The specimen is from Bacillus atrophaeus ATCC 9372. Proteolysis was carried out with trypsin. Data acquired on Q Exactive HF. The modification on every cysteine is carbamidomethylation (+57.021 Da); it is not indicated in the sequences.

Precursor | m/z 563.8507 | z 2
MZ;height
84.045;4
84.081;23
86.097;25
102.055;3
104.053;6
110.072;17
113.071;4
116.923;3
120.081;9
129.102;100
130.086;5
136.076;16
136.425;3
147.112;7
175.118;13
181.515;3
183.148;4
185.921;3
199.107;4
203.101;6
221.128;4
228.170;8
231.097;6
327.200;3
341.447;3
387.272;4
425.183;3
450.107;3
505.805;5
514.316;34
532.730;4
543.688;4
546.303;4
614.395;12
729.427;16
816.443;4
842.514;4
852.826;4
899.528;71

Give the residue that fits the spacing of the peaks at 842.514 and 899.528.
The spacing of 57.014 matches glycine (G), whose residue mass is 57.021.

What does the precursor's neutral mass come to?
In daltons, 1125.687, from (m/z − 1.00728) × 2.

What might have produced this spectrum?
VKGIDNLLVR (confidence 99%)

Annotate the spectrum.
84.081 -> imm K-NH3; 86.097 -> imm L/I; 175.118 -> y1; 228.170 -> b2; 387.272 -> y3; 505.805 -> y9-NH3 2+; 514.316 -> y9 2+; 614.395 -> y5; 729.427 -> y6; 842.514 -> y7; 899.528 -> y8